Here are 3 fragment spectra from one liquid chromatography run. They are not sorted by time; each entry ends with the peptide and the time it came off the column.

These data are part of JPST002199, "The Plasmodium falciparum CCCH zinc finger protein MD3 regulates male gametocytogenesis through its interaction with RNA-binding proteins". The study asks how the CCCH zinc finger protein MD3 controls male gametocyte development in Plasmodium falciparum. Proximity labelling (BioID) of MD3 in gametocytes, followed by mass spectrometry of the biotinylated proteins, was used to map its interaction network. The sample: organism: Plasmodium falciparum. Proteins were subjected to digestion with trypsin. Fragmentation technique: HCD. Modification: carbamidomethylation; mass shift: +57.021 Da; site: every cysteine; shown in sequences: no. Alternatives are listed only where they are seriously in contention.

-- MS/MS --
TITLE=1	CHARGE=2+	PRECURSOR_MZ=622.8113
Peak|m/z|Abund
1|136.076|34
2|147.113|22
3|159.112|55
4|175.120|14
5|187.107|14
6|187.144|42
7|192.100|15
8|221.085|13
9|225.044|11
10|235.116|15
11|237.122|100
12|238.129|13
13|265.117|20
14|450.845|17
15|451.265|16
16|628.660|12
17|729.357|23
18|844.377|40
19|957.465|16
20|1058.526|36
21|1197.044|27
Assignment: SVTIDYDLYR (99%)
Peak identities:
136.08,immonium Y
159.11,a(2)
175.12,y(1)
187.11,b(2)
451.27,y(3)
729.36,y(5)
844.38,y(6)
957.47,y(7)
1058.53,y(8)
tR = 31.6 min

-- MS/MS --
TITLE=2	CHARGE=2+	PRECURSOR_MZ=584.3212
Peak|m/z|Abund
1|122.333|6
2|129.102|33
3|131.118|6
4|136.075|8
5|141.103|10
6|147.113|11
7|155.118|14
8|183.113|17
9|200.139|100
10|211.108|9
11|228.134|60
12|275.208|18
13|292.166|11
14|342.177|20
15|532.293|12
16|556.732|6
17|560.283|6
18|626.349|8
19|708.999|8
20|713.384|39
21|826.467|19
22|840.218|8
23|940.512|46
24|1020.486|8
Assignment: NLNISSTYKK (99%)
Peak identities:
129.10,y(1)-H2O
136.08,immonium Y
147.11,y(1)
200.14,a(2)
211.11,b(2)-NH3
228.13,b(2)
275.21,y(2)
292.17,internal YK
342.18,b(3)
626.35,y(5)
713.38,y(6)
826.47,y(7)
940.51,y(8)
tR = 19.8 min

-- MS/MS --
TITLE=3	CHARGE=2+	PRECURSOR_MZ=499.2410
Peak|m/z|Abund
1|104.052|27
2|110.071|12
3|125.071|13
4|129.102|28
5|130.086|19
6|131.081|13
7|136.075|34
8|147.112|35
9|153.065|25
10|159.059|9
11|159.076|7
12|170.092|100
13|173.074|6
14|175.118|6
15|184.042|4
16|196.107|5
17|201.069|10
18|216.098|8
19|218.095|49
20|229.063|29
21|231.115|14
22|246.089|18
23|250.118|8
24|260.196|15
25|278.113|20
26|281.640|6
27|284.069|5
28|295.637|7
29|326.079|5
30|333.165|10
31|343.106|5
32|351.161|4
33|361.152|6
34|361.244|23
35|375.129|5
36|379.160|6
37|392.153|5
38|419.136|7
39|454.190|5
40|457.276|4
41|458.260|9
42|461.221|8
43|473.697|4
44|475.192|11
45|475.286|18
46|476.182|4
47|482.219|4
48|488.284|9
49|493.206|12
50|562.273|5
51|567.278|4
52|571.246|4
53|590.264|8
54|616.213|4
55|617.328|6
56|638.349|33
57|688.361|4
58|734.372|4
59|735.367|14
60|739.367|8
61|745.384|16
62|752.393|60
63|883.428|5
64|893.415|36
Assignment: NMNYNTLK (99%)
Peak identities:
104.05,immonium M
129.10,y(1)-H2O
130.09,y(1)-NH3
136.08,immonium Y
147.11,y(1)
216.10,internal NT
218.10,a(2)
229.06,b(2)-NH3
246.09,b(2)
250.12,internal NY-CO
260.20,y(2)
278.11,internal NY
343.11,b(3)-NH3
361.15,internal YNT-H2O
361.24,y(3)
379.16,internal YNT
392.15,internal NYN
457.28,y(4)-H2O
458.26,y(4)-NH3
475.29,y(4)
493.21,internal NYNT
638.35,y(5)
735.37,y(6)-NH3
752.39,y(6)
883.43,y(7)
tR = 20.6 min